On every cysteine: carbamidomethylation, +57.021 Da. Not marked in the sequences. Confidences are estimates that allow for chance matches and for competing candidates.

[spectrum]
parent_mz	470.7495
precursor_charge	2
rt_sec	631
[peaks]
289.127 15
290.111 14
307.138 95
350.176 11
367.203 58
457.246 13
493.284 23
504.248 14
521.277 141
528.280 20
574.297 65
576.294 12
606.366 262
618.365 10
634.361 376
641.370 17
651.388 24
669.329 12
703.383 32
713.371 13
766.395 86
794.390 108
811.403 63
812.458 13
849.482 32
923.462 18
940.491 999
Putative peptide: (-17.03)-QVRPGLCK
Confidence: 98%
Runners-up: n/a
PTMs: cyclisation to pyroglutamate on the N-terminus
Calculated mass: 939.4960 Da
Precursor mass error: -12.3 ppm
Explained intensity: 90%
Measured neutral mass: 939.484 Da
Residues the ladder does not order: Q1-R3, P4-G5
Fragment ions: 940.491 [p], 634.361 [b6], 606.366 [a6], 521.277 [b5], 794.390 [b7], 307.138 [y2], 766.395 [a7], 574.297 [y5], 367.203 [b3], 493.284 [a5], 289.127 [y2-H2O], 290.111 [y2-NH3], 504.248 [b5-NH3], 713.371 [y6-NH3], 350.176 [b3-NH3]

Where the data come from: Proteolysis was carried out with trypsin.